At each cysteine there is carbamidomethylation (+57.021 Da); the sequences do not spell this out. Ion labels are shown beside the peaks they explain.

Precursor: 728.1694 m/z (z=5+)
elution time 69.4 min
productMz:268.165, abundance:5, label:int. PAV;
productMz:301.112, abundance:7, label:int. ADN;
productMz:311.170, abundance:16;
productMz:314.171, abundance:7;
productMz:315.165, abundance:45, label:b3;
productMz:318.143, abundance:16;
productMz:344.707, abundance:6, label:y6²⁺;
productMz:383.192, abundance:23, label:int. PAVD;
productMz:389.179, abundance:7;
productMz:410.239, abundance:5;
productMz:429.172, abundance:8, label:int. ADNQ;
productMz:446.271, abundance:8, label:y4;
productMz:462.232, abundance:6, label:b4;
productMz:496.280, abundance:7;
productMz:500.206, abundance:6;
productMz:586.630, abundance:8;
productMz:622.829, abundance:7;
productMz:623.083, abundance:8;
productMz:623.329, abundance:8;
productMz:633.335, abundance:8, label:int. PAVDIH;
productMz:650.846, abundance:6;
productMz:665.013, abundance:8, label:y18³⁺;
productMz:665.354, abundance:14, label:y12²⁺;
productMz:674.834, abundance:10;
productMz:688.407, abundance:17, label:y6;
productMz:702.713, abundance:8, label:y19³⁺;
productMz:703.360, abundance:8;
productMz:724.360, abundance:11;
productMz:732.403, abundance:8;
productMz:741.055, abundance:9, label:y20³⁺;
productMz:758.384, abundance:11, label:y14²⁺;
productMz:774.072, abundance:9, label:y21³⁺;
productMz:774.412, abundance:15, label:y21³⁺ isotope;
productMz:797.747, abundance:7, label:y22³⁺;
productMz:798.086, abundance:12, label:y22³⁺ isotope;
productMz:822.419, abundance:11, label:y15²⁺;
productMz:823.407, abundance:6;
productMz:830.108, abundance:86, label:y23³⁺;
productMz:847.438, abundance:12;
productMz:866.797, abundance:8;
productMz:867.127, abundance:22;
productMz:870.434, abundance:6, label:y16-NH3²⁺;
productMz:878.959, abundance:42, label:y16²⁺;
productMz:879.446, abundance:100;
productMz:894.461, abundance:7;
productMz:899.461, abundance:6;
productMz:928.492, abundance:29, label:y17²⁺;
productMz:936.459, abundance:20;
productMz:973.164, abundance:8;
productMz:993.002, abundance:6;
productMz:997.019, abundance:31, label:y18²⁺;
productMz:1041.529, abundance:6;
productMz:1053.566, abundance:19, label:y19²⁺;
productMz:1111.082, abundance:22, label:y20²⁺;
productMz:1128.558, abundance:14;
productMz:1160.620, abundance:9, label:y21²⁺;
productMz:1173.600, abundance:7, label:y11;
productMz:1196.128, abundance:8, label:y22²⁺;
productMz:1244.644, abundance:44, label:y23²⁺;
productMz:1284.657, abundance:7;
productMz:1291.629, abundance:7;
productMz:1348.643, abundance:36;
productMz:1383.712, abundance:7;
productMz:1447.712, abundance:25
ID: SQVFSTAADNQPAVDIHVLQGERPMAADNKTLGR [probable]
Modified residues: none
Molecular formula: C154H250N48O52S
Intensity explained: 55%
Backbone bonds with an ion: 16 of 33
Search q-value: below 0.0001
From protein: Chaperone protein DnaK (dnaK, O06942)
Residues: 393-426
Probable second peptide in the scan: AEINPNVVGYSFTM[Oxidation]EEIKK/3 at m/z 729.03, with b3 314.171, b9 894.461, y8 1041.529, y9 1128.558, b12 1291.629, y11 1348.643, y12 1447.712

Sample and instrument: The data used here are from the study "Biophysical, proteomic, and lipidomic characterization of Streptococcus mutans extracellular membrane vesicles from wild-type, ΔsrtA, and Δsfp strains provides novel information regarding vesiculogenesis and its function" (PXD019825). The sample is from Streptococcus mutans serotype C. Recorded for this sample: material: cytoplasmic membrane; medium: Terleckyj defined medium; genotype: sfp deletion. Digestion: trypsin. The peptides were measured on Q Exactive HF.